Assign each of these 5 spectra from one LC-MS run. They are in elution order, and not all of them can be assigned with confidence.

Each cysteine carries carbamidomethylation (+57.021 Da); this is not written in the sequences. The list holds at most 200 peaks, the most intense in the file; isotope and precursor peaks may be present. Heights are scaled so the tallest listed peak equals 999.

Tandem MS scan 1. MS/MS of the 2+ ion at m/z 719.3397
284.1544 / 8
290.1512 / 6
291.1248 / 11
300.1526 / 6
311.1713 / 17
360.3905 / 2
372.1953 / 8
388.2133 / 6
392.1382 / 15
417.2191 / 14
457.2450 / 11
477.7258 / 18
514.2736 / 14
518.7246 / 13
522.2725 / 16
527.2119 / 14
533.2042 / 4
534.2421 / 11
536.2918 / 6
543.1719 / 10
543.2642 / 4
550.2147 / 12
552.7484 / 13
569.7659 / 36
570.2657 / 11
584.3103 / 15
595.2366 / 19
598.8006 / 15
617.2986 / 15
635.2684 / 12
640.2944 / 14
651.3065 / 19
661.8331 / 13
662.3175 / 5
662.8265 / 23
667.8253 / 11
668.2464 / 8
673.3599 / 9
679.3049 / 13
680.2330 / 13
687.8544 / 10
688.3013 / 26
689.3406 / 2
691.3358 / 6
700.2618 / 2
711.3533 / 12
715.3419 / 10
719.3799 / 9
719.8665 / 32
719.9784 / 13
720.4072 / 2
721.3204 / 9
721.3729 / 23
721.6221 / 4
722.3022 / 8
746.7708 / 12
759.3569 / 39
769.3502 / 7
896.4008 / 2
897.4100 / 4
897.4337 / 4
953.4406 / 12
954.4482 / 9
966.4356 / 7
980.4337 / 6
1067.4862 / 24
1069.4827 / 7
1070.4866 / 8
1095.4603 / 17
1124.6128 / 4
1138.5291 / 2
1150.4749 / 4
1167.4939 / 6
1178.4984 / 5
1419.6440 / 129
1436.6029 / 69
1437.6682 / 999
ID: DALANGHGTEEAPR
Confidence: 85%
Next best: none of these (prob. 15%)
Formula: C58H92N20O23
Intensity explained: 60%
Explained peaks: 300.15 = b3 | 534.24 = y10^2 | 569.77 = y11^2 | 570.27 = y11^2+i | 617.30 = y12-H2O^2 | 661.83 = y13^2 | 679.30 = b7 | 759.36 = y7 | 896.40 = y8 | 953.44 = y9 | 954.45 = y9+i | 966.44 = b10 | 1067.49 = y10 | 1095.46 = b11 | 1138.53 = y11 | 1437.67 = precursor

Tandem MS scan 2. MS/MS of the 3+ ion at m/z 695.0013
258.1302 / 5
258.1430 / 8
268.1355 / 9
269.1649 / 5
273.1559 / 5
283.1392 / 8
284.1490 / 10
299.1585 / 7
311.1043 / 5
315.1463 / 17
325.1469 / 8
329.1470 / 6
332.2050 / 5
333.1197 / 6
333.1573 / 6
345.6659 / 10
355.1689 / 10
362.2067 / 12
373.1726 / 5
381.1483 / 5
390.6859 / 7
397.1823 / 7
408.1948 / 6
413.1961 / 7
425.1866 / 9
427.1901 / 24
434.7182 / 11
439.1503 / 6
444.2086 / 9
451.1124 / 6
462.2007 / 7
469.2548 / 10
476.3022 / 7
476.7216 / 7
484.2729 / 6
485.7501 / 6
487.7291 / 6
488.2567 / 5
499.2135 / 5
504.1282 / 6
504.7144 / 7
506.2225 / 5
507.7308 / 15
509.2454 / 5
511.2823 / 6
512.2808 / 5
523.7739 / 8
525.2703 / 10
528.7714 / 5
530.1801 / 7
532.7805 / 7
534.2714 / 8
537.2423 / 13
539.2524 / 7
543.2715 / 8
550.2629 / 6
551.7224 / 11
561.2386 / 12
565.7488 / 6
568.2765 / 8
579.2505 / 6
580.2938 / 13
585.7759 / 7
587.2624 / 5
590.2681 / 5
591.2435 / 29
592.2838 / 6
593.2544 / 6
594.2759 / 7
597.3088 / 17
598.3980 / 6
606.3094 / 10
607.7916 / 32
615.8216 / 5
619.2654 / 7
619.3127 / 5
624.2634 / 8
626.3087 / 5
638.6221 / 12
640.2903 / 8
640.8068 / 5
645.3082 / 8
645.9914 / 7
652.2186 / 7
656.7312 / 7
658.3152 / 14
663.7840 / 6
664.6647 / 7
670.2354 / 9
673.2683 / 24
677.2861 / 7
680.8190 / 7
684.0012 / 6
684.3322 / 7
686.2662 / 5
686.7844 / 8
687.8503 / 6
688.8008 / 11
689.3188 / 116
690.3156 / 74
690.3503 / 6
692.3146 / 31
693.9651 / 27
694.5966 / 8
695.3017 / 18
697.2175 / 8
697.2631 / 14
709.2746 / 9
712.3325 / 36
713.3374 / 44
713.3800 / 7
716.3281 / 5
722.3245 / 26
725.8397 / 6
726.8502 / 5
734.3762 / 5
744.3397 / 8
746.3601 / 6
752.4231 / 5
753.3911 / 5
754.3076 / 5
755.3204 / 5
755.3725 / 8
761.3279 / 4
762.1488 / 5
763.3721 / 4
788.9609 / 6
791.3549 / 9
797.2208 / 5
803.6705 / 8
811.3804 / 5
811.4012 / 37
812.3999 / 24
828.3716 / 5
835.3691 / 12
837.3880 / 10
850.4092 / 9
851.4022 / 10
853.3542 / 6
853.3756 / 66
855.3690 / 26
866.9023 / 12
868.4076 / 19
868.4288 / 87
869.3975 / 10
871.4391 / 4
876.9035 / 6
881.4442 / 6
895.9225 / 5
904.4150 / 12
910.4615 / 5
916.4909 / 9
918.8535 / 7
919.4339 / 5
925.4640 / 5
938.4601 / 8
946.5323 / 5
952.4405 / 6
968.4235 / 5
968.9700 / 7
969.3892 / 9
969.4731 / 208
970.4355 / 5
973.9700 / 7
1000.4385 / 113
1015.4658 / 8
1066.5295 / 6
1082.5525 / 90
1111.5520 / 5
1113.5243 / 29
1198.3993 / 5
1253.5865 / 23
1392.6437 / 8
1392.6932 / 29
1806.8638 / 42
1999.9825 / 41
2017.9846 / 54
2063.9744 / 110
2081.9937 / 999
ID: M(ox)KGEEVYFLTGVDQHGQK at M+1
Confidence: 99%
Formula: C91H140N24O30S
Intensity explained: 60%
Explained peaks: 258.13 = b2-H2O | 258.14 = y2-NH3 | 299.16 = y5^2 | 315.15 = b3-H2O | 333.16 = b3 | 362.21 = FLT internal | 373.17 = TGVD internal | 381.15 = DQH internal | 427.19 = b7^2 | 434.72 = y8^2 | 444.21 = KGEE internal | 462.20 = b4 | 469.25 = y4 | 476.72 = y9-NH3^2 | 525.27 = YFLT internal | 532.78 = y10-H2O^2 | 539.25 = EVYF internal | 591.24 = b5 | 597.31 = y5 | 606.31 = y11-H2O^2 | 607.79 = b10^2 | 626.31 = b6-CH4SO | 687.85 = y12-H2O^2 | 712.33 = y6 | 713.34 = y6+i | 811.40 = y7 | 812.40 = y7+i | 835.37 = b7-H2O | 850.41 = y8-H2O | 851.40 = y8-NH3 | 853.38 = b7 | 866.90 = b15-H2O^2 | 868.43 = y8 | 904.42 = b16^2 | 952.44 = y9-NH3 | 969.47 = y9 | 1000.44 = b8 | 1082.55 = y10 | 1113.52 = b9 | 1253.59 = b11-H2O | 1392.69 = y12 | 1806.86 = y16 | 2081.99 = precursor

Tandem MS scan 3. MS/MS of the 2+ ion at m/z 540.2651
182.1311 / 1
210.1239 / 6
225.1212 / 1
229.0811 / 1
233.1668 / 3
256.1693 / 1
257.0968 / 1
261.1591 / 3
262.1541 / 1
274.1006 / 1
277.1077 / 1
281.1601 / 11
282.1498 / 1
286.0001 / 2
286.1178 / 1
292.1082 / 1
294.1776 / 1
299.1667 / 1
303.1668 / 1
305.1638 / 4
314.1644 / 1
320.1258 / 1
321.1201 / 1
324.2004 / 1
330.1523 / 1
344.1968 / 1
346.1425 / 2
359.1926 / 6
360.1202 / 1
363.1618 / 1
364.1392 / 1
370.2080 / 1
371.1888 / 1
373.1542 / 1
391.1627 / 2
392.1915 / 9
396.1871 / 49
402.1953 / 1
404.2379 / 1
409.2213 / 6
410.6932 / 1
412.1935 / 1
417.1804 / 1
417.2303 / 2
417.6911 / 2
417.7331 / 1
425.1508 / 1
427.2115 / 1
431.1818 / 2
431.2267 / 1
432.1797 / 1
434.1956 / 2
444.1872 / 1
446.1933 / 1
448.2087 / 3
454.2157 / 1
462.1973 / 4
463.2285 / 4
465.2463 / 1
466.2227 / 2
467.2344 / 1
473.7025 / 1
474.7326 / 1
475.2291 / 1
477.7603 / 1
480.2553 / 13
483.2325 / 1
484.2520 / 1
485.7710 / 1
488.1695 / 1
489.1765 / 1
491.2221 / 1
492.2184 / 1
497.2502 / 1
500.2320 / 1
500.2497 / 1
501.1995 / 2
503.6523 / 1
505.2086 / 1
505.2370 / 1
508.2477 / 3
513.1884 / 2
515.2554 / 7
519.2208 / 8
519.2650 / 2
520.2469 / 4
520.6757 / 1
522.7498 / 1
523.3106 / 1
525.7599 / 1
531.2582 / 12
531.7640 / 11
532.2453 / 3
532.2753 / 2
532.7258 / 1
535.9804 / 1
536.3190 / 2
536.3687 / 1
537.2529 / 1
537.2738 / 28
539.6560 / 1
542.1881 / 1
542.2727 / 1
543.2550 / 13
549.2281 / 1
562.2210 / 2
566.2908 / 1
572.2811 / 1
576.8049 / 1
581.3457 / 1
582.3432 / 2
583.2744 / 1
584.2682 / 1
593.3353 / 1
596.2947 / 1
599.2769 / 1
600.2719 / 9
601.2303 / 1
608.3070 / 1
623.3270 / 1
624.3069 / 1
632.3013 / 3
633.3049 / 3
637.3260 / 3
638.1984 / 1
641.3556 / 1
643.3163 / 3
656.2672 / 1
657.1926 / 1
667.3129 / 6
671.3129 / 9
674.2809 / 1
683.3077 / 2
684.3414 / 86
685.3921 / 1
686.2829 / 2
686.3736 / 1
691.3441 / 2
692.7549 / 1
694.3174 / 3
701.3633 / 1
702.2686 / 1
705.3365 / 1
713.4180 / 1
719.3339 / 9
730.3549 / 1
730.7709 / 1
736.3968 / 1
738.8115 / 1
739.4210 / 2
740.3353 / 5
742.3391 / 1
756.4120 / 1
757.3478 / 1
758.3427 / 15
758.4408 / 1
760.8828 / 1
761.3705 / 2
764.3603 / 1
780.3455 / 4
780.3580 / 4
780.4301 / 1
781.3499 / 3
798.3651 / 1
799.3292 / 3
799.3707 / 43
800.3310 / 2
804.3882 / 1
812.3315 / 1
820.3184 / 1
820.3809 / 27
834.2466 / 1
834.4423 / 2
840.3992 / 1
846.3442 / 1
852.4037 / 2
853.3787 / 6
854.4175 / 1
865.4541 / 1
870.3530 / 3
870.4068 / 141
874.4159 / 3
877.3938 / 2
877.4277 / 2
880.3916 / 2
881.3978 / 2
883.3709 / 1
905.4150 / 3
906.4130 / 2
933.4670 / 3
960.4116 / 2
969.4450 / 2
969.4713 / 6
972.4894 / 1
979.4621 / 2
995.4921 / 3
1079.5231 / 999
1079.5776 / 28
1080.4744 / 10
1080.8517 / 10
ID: unassigned

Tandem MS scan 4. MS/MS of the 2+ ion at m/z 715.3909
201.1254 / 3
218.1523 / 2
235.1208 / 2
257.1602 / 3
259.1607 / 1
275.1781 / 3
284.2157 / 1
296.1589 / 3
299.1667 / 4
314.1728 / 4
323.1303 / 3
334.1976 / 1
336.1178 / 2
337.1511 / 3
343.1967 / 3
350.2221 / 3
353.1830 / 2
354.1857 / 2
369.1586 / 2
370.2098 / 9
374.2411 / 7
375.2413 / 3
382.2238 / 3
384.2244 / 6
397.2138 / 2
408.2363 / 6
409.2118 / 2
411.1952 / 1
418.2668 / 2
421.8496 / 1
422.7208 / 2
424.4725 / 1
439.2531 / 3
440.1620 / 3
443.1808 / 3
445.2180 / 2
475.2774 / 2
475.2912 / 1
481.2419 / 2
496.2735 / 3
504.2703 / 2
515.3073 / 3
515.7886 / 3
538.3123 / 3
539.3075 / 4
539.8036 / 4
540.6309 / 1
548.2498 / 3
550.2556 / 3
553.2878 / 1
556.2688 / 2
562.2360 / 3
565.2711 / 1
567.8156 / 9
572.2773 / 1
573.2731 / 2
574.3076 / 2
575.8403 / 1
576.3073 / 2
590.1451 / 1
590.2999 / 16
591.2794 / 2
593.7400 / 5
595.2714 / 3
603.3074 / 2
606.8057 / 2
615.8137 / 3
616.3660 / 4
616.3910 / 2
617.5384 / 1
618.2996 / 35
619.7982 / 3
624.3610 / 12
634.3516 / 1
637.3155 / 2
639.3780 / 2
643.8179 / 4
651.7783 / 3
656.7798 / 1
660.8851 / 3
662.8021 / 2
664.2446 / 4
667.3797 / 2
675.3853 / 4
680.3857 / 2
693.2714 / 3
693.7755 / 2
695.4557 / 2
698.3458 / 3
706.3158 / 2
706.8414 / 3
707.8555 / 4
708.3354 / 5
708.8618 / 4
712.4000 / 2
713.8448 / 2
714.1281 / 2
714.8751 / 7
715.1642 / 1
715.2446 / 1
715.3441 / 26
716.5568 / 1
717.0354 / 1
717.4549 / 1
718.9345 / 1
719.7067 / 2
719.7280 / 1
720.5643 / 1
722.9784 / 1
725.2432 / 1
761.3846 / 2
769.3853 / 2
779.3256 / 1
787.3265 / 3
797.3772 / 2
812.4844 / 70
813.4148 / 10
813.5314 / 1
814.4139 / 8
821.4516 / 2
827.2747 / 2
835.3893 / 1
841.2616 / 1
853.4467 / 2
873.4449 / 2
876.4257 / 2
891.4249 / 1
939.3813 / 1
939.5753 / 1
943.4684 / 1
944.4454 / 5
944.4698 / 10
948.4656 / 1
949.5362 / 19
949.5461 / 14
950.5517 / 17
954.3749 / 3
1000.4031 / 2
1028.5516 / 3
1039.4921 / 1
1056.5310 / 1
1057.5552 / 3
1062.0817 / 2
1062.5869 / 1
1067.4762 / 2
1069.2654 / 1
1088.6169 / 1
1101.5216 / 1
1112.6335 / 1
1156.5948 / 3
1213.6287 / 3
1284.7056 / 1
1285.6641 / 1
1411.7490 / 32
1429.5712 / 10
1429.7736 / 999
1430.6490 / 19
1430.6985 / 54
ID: (pyro)-EALGQHPVEIVGAK
Confidence: 40%
Next best: none of these (prob. 60%)
Explained peaks: 201.13 = y2-NH3 | 218.15 = y2 | 257.16 = y3-H2O | 296.16 = b3 | 353.18 = b4 | 374.24 = y4 | 375.24 = y4+i | 475.28 = y9^2 | 481.24 = b5 | 539.31 = y10^2 | 567.82 = y11^2 | 616.37 = y6 | 618.30 = b6 | 624.36 = y12^2 | 812.48 = y8 | 943.47 = b9 | 949.55 = y9 | 1028.55 = a10 | 1056.53 = b10 | 1429.77 = precursor

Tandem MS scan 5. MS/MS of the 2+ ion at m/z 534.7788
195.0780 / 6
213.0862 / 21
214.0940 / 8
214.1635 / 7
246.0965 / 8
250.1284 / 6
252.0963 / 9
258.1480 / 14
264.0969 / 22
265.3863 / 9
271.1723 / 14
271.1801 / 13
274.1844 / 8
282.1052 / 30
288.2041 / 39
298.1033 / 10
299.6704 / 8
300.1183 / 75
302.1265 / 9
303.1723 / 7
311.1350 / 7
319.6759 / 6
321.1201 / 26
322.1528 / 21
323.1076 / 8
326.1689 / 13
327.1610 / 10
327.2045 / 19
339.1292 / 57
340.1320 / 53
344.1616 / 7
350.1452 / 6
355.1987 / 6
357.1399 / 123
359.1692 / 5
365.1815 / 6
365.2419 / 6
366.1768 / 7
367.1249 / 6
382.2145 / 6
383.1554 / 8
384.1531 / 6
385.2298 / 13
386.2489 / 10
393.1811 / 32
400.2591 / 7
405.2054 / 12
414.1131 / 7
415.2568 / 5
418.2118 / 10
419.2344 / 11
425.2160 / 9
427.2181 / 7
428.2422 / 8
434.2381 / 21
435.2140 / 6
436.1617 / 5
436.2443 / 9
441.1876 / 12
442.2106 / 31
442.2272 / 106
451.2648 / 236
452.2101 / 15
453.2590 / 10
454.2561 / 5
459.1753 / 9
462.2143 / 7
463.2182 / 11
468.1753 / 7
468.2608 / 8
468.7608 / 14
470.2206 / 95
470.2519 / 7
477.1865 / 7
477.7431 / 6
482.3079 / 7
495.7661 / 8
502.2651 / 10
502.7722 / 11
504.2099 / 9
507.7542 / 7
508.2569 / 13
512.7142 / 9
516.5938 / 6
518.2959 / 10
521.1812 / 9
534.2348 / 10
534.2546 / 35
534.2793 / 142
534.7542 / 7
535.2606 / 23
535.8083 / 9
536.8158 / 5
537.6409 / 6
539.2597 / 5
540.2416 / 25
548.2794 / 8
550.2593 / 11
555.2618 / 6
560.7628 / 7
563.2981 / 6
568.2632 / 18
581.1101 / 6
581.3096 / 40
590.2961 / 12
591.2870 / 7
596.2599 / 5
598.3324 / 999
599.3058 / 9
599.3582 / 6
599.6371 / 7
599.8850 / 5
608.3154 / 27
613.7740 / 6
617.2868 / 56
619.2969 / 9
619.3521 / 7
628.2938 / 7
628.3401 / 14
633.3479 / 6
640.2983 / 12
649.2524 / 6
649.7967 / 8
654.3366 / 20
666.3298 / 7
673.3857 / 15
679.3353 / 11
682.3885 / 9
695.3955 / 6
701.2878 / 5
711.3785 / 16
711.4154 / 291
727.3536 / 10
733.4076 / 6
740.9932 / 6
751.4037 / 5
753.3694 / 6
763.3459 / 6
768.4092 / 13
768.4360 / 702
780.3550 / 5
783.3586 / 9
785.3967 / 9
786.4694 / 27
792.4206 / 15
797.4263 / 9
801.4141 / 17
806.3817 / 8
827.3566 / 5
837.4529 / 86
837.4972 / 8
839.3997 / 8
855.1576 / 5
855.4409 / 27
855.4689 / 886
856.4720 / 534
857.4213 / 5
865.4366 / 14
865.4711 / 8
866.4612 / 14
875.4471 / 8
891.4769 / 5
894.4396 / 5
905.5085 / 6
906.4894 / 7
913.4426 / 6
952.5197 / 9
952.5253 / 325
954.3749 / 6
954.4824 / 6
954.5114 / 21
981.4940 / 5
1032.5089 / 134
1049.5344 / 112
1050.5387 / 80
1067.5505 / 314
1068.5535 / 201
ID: DPSGIFYIR at M+1
Confidence: 99%
Formula: C50H74N12O14
Intensity explained: 75%
Explained peaks: 195.08 = b2-H2O | 213.09 = b2 | 271.17 = y2-NH3 | 282.11 = b3-H2O | 288.20 = y2 | 299.67 = y4^2 | 300.12 = b3 | 311.14 = FY internal | 339.13 = b4-H2O | 355.20 = PSGI internal | 357.14 = b4 | 419.23 = y7-H2O^2 | 428.24 = y7^2 | 434.24 = y3-NH3 | 442.23 = a5 | 451.26 = y3 | 452.21 = b5-H2O | 470.22 = b5 | 502.27 = PSGIF internal | 534.28 = precursor^2 | 581.31 = y4-NH3 | 598.33 = y4 | 617.29 = b6 | 711.42 = y5 | 751.40 = y6-NH3 | 768.44 = y6 | 780.36 = b7 | 837.45 = y7-H2O | 855.47 = y7 | 856.47 = y7+i | 952.53 = y8 | 1067.55 = precursor | 1068.55 = precursor+i

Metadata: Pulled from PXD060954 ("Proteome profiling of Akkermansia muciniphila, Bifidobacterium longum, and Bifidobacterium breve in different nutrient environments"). The sample analysed here came from Akkermansia muciniphila ATCC BAA-835. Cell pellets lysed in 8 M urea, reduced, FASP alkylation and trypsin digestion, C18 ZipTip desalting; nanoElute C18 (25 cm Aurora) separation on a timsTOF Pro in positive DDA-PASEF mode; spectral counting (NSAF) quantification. Sample conditions: strain: ATCC BAA-835; treatment: monoculture; medium: BHI base medium; material: cell pellet; time: 24 h. The peptides result from digestion with trypsin. Instrument used: timsTOF Pro.